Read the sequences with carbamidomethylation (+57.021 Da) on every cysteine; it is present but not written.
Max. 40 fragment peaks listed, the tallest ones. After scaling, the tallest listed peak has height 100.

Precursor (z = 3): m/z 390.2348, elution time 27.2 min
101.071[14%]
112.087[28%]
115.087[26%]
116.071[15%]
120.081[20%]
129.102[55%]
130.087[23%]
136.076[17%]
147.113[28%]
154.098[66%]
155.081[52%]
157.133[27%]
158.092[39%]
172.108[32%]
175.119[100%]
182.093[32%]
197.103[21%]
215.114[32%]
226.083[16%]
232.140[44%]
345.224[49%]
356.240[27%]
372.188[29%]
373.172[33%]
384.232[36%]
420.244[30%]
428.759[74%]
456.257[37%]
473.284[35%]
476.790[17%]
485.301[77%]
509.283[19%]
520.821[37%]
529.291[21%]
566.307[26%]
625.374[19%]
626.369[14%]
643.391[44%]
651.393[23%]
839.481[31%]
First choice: QALGRGLQLGR - 0.99
Modified residues: none | Chemical formula: C49H89N19O14 | Calculated monoisotopic mass: 1167.6836 Da | Matched intensity: 62% | Backbone bonds with an ion: 8 of 10 | Measured neutral mass: 1167.683 Da
What each peak is: y1 (175.12) | y2 (232.14) | y3 (345.22) | y4 (473.28) | y6 (643.39) | y8^2 (428.76) | y9^2 (485.30) | y10^2 (520.82) | y1-NH3 (158.09) | y2-NH3 (215.11) | y4-NH3 (456.26) | y6-NH3 (626.37) | y8-NH3 (839.48) | y8-NH3^2 (420.24) | y9-NH3^2 (476.79) | b2-H2O (182.09) | b5-NH3 (509.28) | b6-NH3 (566.31) | a1 (101.07) | a2 (172.11) | parent-H2O^3 (384.23) | R-NH3 immonium (112.09)

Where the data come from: Recorded for this sample: run type: standard. Spectra were acquired by HCD fragmentation. Origin: chemical peptide synthesis.